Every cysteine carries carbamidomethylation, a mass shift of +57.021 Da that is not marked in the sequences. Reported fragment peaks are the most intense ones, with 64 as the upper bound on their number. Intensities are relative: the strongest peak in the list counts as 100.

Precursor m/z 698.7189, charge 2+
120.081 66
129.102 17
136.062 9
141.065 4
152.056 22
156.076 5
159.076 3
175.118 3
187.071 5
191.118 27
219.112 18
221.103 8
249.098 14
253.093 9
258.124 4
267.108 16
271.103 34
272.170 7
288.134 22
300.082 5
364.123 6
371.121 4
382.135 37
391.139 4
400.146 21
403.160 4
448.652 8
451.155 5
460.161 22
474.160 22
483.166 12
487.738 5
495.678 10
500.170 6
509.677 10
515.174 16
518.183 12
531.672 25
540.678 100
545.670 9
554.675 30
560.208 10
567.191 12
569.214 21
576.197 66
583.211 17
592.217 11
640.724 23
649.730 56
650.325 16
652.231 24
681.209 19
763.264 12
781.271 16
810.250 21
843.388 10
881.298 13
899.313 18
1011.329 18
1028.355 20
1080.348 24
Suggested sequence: FAS[+79.9663]DDEHDEHD, very strong, 99%
PTMs: phosphorylation on S3; Molecular formula: C53H70N15O28P; Intensity explained: 62%; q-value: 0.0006; Source protein: Lupus La protein (SSB, P05455); Taxon: Homo sapiens; Specificity: one end was not made by the enzyme
Peak identities:
m/z 120.081: immonium F
m/z 191.118: a2
m/z 219.112: b2
m/z 249.098: internal EH-H2O
m/z 253.093: y2-H2O
m/z 267.108: internal EH
m/z 271.103: y2
m/z 288.134: b3-H3PO4
m/z 382.135: y3-H2O
m/z 391.139: y6++
m/z 400.146: y3
m/z 403.160: b4-H3PO4
m/z 448.652: y7++
m/z 515.174: y4
m/z 518.183: b5-H3PO4
m/z 540.678: y9-H3PO4++
m/z 576.197: y10-H3PO4++
m/z 583.211: b10-H3PO4++
m/z 649.730: parent-H3PO4++
m/z 652.231: y5
m/z 763.264: y6-H2O
m/z 781.271: y6
m/z 899.313: b8-H3PO4
m/z 1011.329: y8
m/z 1028.355: b9-H3PO4
m/z 1080.348: y9-H3PO4

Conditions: The biological material was derived from Homo sapiens. Sample details: material: cancer cell line. Proteolysis: trypsin. Tandem mass spectra were obtained on Q Exactive Plus.